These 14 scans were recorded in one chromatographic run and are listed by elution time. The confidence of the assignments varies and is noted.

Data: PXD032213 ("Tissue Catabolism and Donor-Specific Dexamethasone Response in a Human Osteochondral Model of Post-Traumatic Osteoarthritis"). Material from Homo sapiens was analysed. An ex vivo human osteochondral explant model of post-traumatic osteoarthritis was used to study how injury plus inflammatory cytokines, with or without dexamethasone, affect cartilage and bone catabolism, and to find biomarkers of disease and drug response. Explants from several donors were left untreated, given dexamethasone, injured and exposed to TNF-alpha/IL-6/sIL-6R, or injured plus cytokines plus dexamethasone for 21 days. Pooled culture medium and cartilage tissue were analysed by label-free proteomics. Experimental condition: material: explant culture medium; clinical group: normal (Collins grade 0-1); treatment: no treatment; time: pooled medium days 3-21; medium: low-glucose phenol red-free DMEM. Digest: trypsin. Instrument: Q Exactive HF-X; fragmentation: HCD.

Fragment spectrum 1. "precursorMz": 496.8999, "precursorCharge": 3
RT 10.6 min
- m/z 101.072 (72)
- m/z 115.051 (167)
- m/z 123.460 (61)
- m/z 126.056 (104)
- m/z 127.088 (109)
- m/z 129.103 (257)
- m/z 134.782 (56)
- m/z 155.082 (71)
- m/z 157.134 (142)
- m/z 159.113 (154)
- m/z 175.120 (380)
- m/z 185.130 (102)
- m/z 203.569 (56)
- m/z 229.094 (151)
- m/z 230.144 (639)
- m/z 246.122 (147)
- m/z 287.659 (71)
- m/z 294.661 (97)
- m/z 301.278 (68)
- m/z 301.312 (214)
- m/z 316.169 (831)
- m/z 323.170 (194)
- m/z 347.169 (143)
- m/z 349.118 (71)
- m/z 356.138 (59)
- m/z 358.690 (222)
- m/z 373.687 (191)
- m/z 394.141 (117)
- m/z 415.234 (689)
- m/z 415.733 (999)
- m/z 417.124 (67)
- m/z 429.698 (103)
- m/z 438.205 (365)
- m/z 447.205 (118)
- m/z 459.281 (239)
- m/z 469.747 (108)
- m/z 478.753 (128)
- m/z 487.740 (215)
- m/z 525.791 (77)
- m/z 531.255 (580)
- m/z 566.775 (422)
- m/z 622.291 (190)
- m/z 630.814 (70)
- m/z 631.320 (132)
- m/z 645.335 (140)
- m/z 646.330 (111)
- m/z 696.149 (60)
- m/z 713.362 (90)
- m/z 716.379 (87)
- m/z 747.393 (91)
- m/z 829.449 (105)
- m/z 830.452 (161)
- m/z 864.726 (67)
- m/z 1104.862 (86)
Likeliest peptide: GGNQASVEN(deam)GN(deam)AGRR - 99%
Order not fixed by the main ion series: A12-R14
Fragment annotation:
* 175.120 = y1
* 459.281 = y4
* 230.144 = y4 2+
* 287.659 = y5 2+
* 316.169 = y6 2+
* 373.687 = y7 2+
* 438.205 = y8 2+
* 487.740 = y9 2+
* 531.255 = y10 2+
* 566.775 = y11 2+
* 115.051 = b2
* 229.094 = b3
* 622.291 = y12-NH3 2+
* 101.072 = Q immonium

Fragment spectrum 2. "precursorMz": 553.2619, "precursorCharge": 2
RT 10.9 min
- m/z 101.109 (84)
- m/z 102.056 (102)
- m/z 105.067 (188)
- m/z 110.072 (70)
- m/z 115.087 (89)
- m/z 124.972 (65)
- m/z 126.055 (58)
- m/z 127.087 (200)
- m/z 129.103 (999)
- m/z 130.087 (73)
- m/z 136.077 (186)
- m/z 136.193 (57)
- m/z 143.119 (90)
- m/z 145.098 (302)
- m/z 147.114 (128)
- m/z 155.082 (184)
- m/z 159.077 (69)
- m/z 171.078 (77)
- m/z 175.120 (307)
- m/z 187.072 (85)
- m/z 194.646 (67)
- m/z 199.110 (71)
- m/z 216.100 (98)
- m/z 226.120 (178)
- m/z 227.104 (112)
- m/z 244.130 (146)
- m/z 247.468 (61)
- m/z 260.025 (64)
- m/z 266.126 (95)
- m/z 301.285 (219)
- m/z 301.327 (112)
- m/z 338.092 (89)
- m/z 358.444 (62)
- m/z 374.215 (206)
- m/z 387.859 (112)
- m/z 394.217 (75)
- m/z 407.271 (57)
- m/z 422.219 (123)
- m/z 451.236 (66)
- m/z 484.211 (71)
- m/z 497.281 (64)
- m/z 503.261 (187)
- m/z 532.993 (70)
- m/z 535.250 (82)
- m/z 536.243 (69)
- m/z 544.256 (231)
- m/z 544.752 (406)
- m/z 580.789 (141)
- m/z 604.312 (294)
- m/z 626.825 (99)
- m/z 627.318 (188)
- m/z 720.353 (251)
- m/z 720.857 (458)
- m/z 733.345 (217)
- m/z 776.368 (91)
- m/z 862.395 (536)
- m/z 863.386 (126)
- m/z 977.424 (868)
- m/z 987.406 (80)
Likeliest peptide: KDEETEAQR - 99%
Order not fixed by the main ion series: A7-Q8
Fragment annotation:
* 175.120 = y1
* 374.215 = y3
* 503.261 = y4
* 604.312 = y5
* 733.345 = y6
* 862.395 = y7
* 977.424 = y8
* 244.130 = b2
* 226.120 = b2-H2O
* 227.104 = b2-NH3
* 484.211 = b4-H2O
* 101.109 = a1
* 544.256 = precursor-H2O 2+
* 544.752 = precursor-NH3 2+
* 102.056 = E immonium

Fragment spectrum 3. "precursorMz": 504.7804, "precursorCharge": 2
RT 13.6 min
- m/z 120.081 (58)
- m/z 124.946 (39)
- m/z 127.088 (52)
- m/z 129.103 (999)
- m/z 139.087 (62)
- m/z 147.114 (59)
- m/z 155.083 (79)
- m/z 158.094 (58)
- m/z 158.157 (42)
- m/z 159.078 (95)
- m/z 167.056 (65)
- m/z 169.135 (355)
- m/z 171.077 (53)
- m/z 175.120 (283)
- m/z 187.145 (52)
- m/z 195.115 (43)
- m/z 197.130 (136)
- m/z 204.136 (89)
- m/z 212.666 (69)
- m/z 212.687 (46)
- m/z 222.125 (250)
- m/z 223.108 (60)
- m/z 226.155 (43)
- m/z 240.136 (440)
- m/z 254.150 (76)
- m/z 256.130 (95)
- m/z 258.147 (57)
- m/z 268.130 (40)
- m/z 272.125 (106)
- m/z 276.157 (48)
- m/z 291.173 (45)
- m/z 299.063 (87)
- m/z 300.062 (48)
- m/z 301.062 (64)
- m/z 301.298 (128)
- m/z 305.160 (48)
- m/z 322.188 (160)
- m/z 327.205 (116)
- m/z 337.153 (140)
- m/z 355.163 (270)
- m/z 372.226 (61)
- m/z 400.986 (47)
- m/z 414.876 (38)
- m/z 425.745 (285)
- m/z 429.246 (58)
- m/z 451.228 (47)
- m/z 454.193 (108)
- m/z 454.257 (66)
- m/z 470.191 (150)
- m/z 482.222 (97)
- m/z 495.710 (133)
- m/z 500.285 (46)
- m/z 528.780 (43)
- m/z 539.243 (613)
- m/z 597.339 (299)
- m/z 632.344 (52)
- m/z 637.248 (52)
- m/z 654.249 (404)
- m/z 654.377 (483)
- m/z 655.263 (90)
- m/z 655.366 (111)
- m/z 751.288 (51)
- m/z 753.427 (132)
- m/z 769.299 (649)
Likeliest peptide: TGPVGPAGPAGK - 90%
Order not fixed by the main ion series: V4-G5, P9-A10
Fragment annotation:
* 147.114 = y1
* 204.136 = y2
* 372.226 = y4
* 429.246 = y5
* 500.285 = y6
* 597.339 = y7
* 753.427 = y9
* 425.745 = y10 2+
* 454.257 = y11 2+
* 159.078 = b2
* 256.130 = b3
* 129.103 = y1-H2O
* 258.147 = y3-NH3

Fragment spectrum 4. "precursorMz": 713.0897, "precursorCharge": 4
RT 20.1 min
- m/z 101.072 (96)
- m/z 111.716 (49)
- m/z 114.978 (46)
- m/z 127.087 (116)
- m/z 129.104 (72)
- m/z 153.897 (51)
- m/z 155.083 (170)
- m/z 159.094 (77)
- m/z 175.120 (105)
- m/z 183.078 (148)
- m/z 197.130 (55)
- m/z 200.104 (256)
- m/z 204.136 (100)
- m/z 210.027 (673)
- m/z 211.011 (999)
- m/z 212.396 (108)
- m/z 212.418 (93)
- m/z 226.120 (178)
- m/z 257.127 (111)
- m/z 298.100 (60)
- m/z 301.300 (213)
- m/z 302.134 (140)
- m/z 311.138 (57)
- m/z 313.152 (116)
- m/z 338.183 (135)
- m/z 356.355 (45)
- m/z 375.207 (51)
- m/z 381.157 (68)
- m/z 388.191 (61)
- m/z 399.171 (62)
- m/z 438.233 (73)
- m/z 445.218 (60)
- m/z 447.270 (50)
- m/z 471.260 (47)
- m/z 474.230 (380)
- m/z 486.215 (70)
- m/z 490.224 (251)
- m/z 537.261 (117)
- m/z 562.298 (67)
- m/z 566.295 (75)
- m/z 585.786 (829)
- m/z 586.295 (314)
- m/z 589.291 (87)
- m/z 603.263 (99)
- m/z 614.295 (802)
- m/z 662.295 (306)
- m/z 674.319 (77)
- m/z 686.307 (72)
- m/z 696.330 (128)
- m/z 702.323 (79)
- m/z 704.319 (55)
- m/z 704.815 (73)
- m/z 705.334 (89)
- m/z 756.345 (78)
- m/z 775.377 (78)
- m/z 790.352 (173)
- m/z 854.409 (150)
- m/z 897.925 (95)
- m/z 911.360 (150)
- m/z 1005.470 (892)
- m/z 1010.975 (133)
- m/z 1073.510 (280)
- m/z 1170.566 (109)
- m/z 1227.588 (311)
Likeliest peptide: QAQQM(ox)VQPQSPVAVSQSKPGC(cam)YDN(deam)GK - 80%; or another sequence or form - 20%
Fragment annotation:
* 204.136 = y2
* 911.360 = y8
* 756.345 = y14 2+
* 854.409 = y16 2+
* 897.925 = y17 2+
* 200.104 = b2
* 603.263 = b5
* 702.323 = b6
* 129.104 = y1-H2O
* 302.134 = y3-NH3
* 662.295 = y12-H2O 2+
* 183.078 = b2-NH3
* 311.138 = b3-NH3
* 101.072 = a1

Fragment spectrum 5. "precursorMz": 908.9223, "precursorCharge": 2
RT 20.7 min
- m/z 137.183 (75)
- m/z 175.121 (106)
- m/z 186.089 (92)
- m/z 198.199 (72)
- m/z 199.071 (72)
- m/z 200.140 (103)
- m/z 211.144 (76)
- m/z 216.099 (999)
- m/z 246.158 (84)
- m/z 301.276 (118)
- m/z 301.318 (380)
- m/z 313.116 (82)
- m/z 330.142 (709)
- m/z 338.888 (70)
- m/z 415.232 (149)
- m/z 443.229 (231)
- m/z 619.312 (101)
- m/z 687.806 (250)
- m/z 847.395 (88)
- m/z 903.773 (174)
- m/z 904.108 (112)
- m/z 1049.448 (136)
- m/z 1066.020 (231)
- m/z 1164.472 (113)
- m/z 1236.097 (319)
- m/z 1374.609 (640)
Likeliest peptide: SQNLPLDSDQESQEAR - 99%
Order not fixed by the main ion series: S1-Q2, P5-L6, S8-D9, Q10-E14
Fragment annotation:
* 175.121 = y1
* 246.158 = y2
* 847.395 = y7
* 1049.448 = y9
* 1164.472 = y10
* 1374.609 = y12
* 687.806 = y12 2+
* 216.099 = b2
* 330.142 = b3
* 443.229 = b4
* 199.071 = b2-NH3
* 313.116 = b3-NH3
* 415.232 = a4
* 211.144 = LP internal

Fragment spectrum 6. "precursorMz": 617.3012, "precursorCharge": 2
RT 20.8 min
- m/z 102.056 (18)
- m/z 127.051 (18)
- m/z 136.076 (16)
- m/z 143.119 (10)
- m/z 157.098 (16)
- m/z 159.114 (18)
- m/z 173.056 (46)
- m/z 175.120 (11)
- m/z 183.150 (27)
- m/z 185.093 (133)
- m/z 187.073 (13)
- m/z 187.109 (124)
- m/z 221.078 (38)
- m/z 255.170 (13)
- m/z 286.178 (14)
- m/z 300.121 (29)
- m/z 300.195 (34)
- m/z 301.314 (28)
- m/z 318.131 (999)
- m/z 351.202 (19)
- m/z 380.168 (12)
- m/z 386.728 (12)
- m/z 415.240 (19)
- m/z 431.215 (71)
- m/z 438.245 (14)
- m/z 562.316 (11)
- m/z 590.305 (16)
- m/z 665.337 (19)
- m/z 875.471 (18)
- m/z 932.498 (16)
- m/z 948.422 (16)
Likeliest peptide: GDEGPIGHQGPIG - 90%
Order not fixed by the main ion series: G1-D2, P5-I6, G7-G10, P11-G13
Fragment annotation:
* 286.178 = y3
* 665.337 = y7
* 875.471 = y9
* 438.245 = y9 2+
* 932.498 = y10
* 173.056 = b2
* 948.422 = b10
* 102.056 = E immonium

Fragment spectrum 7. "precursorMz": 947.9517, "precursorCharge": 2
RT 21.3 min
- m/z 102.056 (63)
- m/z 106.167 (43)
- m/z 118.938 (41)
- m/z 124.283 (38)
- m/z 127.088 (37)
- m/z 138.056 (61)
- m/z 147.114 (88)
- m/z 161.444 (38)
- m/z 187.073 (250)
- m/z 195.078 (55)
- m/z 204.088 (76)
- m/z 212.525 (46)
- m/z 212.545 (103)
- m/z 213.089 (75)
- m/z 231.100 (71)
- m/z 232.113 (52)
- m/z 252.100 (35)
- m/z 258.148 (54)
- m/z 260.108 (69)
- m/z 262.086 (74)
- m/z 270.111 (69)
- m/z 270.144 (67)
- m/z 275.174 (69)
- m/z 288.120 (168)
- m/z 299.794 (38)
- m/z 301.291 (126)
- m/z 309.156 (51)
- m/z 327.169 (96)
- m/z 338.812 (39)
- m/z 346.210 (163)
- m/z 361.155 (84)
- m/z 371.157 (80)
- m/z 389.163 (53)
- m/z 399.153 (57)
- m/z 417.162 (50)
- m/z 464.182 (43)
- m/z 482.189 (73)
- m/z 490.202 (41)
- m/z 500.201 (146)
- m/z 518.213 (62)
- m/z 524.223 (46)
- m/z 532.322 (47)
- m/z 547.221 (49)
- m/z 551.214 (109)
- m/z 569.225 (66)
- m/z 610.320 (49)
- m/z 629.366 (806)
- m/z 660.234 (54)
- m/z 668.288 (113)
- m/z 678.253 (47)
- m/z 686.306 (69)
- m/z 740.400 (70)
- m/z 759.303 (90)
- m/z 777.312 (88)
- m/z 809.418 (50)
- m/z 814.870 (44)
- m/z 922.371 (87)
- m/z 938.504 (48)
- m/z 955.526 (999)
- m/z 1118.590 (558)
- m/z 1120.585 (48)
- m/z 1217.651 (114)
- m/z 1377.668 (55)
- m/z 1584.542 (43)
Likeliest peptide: ETGETC(cam)VYPTQPSVAQK - 99%
Order not fixed by the main ion series: E1-T2, P9-Q11, P12-V14
Fragment annotation:
* 147.114 = y1
* 275.174 = y2
* 346.210 = y3
* 629.366 = y6
* 955.526 = y9
* 1118.590 = y10
* 1217.651 = y11
* 231.100 = b2
* 288.120 = b3
* 417.162 = b4
* 518.213 = b5
* 777.312 = b7
* 258.148 = y2-NH3
* 740.400 = y7-NH3
* 938.504 = y9-NH3
* 213.089 = b2-H2O
* 270.111 = b3-H2O
* 399.153 = b4-H2O
* 500.201 = b5-H2O
* 660.234 = b6-H2O
* 759.303 = b7-H2O
* 922.371 = b8-H2O
* 102.056 = a1
* 187.073 = GE internal
* 232.113 = C(cam)V-CO internal
* 260.108 = C(cam)V internal
* 262.086 = TC(cam) internal
* 309.156 = PTQ-H2O internal
* 327.169 = PTQ internal
* 361.155 = TC(cam)V internal
* 490.202 = ETC(cam)V internal
* 524.223 = TC(cam)VY internal
* 610.320 = PTQPSV internal

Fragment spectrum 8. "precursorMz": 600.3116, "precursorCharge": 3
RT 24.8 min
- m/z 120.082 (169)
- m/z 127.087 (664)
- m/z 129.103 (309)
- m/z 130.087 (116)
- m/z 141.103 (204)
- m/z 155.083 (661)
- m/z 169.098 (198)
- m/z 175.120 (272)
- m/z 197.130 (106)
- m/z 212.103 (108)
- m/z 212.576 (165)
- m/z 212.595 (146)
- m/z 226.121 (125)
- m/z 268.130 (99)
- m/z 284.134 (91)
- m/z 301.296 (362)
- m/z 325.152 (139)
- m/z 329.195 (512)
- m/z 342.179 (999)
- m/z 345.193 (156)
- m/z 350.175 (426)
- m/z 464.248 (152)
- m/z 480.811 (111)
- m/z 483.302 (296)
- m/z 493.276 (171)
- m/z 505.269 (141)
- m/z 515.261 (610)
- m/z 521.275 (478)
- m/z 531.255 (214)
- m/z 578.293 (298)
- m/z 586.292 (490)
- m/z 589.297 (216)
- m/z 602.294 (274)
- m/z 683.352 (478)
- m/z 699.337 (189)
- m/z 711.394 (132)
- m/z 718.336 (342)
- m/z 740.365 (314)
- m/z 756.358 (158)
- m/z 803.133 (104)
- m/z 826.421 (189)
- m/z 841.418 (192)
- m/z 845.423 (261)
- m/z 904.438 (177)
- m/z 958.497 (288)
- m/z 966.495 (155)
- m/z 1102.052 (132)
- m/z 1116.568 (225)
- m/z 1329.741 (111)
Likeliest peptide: GPP(ox)GPVGPP(ox)GLTGPAGEPGR - 70%; or another sequence or form - 30%
Fragment annotation:
* 175.120 = y1
* 329.195 = y3
* 515.261 = y5
* 586.292 = y6
* 683.352 = y7
* 342.179 = y7 2+
* 740.365 = y8
* 841.418 = y9
* 155.083 = b2
* 268.130 = b3
* 325.152 = b4
* 521.275 = b6
* 578.293 = b7
* 845.423 = b10
* 958.497 = b11
* 1116.568 = b13
* 127.087 = a2
* 493.276 = a6
* 141.103 = PA-CO internal
* 169.098 = PA internal
* 197.130 = PV internal
* 226.121 = GPA internal

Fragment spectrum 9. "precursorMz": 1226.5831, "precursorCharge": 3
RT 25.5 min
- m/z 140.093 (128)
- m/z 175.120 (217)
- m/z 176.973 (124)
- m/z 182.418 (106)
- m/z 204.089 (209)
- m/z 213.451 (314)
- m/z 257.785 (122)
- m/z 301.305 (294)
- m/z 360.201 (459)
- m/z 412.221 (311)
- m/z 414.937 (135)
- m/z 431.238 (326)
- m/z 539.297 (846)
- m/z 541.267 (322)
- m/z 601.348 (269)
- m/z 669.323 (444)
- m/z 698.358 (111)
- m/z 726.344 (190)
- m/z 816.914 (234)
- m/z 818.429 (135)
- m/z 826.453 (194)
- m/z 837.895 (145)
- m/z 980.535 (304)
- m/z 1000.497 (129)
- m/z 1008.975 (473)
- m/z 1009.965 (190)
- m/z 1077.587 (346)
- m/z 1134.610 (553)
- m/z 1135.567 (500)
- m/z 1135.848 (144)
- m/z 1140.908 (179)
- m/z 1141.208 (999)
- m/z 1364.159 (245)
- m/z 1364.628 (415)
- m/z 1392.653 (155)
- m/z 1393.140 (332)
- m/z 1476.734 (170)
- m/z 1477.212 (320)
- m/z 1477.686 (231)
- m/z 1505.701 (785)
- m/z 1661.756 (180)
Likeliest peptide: AGEP(ox)GLQGPAGPP(ox)GEKGEPGDDGPSGAEGPPGPQGLAGQR - 35%; or another sequence or form - 65%
Fragment annotation:
* 175.120 = y1
* 360.201 = y3
* 431.238 = y4
* 601.348 = y6
* 826.453 = y8
* 980.535 = y10
* 1077.587 = y11
* 539.297 = y11 2+
* 1134.610 = y12
* 816.914 = y18 2+
* 1008.975 = y22 2+
* 1392.653 = y30 2+
* 541.267 = b6
* 669.323 = b7
* 726.344 = b8
* 412.221 = P(ox)GLQ internal

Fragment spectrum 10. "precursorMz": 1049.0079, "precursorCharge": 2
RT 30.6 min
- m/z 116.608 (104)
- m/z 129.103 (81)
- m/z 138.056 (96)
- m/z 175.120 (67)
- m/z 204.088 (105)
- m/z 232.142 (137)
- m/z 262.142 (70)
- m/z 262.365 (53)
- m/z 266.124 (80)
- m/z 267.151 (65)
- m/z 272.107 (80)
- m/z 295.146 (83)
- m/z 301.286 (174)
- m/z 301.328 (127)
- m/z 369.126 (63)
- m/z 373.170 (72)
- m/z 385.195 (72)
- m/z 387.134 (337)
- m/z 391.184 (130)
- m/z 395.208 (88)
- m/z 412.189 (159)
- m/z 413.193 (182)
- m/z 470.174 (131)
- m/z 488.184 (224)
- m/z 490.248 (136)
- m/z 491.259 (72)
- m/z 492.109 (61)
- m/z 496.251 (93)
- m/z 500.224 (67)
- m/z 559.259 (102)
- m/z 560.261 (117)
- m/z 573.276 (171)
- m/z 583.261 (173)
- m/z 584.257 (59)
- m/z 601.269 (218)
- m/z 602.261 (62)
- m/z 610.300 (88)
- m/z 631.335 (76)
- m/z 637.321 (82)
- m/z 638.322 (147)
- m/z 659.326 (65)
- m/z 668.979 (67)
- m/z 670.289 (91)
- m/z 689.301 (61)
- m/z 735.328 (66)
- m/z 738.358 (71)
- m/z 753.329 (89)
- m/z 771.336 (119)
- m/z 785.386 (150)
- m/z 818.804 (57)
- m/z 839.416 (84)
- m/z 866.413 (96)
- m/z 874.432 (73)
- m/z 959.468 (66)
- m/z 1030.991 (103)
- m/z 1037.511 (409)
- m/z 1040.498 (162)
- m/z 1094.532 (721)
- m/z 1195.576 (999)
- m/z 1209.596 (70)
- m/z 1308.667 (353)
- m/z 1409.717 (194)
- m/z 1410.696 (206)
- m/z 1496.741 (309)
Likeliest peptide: C(pyrocam)KDTLSTITGPTTQNTYGR - 75%; or another sequence or form - 25%
Fragment annotation:
* 175.120 = y1
* 232.142 = y2
* 395.208 = y3
* 496.251 = y4
* 610.300 = y5
* 738.358 = y6
* 839.416 = y7
* 1037.511 = y9
* 1094.532 = y10
* 1195.576 = y11
* 1308.667 = y12
* 1409.717 = y13
* 1496.741 = y14
* 272.107 = b2
* 387.134 = b3
* 488.184 = b4
* 601.269 = b5
* 369.126 = b3-H2O
* 470.174 = b4-H2O
* 583.261 = b5-H2O
* 670.289 = b6-H2O
* 771.336 = b7-H2O
* 573.276 = a5
* 1040.498 = precursor-NH3 2+

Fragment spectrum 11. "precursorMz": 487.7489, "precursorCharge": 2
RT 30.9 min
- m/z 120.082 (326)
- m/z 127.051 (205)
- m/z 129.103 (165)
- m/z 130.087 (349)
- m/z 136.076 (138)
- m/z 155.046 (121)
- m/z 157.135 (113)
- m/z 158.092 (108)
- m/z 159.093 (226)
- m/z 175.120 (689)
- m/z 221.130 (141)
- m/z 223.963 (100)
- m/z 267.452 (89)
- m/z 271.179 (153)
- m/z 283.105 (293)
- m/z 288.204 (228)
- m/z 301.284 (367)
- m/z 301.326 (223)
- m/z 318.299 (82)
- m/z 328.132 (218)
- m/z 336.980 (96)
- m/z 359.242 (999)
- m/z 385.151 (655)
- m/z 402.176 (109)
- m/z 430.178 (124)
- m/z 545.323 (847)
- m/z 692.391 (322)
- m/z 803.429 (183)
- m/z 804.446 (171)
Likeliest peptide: GNE(-h2o)FWAIR - 90%
Order not fixed by the main ion series: G1-N2
Fragment annotation:
* 175.120 = y1
* 288.204 = y2
* 359.242 = y3
* 545.323 = y4
* 692.391 = y5
* 803.429 = y6
* 283.105 = b3
* 430.178 = b4
* 158.092 = y1-NH3
* 271.179 = y2-NH3
* 155.046 = b2-NH3
* 402.176 = a4
* 120.082 = F immonium
* 159.093 = W immonium

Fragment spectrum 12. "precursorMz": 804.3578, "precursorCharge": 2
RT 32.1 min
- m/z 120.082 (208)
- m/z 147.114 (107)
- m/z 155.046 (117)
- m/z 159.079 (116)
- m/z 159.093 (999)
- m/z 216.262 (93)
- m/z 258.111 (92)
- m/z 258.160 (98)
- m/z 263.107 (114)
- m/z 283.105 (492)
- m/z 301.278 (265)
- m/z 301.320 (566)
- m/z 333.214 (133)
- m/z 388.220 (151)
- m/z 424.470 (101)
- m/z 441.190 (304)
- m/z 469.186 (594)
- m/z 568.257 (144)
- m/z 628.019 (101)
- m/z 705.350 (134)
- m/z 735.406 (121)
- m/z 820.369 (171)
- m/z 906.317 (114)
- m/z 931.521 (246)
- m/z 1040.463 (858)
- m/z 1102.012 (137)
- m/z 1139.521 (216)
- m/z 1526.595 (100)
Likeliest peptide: GN(-nh3)QWVGYDDQESVK - 60%; or GNQ(-nh3)WVGYDDQESVK - 10%; or another sequence or form - 30%
The fragments leave the site open.
Fragment annotation (top candidate):
* 147.114 = y1
* 333.214 = y3
* 705.350 = y6
* 820.369 = y7
* 1040.463 = y9
* 1139.521 = y10
* 155.046 = b2
* 283.105 = b3
* 469.186 = b4
* 568.257 = b5
* 441.190 = a4
* 258.111 = QE internal
* 159.093 = W immonium

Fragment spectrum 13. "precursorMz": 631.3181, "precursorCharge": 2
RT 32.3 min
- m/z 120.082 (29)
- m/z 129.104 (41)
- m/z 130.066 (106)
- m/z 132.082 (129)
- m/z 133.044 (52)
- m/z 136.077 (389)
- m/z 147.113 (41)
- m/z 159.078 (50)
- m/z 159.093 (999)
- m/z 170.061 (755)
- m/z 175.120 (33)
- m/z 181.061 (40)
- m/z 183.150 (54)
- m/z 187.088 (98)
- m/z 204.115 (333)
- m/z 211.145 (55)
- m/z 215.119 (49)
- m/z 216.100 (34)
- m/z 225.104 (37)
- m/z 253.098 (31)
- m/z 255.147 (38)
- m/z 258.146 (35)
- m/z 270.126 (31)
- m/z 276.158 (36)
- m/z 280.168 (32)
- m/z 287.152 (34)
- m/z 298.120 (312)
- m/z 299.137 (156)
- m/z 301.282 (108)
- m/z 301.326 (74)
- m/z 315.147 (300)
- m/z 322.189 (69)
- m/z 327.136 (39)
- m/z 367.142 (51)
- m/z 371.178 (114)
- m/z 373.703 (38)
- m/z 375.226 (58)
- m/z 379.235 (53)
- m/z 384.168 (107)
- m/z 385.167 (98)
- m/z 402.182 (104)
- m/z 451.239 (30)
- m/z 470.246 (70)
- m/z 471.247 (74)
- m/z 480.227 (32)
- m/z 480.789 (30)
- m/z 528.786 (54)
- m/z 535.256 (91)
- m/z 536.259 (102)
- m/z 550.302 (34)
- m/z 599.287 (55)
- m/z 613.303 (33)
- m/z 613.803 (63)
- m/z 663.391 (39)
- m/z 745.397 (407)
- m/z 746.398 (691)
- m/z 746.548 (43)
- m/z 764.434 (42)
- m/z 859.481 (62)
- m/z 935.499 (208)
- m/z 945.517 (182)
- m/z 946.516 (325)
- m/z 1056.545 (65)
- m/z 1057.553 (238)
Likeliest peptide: YYGNTLVEFR - 90%
Order not fixed by the main ion series: G3-N4, V7-E8
Fragment annotation:
* 175.120 = y1
* 322.189 = y2
* 550.302 = y4
* 663.391 = y5
* 764.434 = y6
* 935.499 = y8
* 327.136 = b2
* 299.137 = a2
* 120.082 = F immonium
* 136.077 = Y immonium

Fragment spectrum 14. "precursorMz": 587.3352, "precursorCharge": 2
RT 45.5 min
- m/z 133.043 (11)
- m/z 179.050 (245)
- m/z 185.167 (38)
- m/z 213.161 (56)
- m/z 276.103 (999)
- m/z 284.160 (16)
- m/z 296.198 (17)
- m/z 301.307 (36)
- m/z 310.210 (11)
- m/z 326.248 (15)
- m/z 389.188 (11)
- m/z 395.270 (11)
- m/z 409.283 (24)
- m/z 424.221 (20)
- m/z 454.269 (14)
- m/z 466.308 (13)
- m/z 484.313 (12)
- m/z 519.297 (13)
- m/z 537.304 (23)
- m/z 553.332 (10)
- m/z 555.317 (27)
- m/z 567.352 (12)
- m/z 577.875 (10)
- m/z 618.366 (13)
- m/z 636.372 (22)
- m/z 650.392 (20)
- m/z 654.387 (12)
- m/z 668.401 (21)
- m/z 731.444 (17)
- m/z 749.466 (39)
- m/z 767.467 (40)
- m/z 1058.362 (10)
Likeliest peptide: VLLGTSLTIPC(cam) - 99%
Order not fixed by the main ion series: V1-L2, G4-T5, S6-T8
Fragment annotation:
* 179.050 = y1
* 276.103 = y2
* 389.188 = y3
* 213.161 = b2
* 326.248 = b3
* 484.313 = b5
* 466.308 = b5-H2O
* 553.332 = b6-H2O
* 767.467 = b8-H2O
* 185.167 = a2
* 133.043 = C(cam) immonium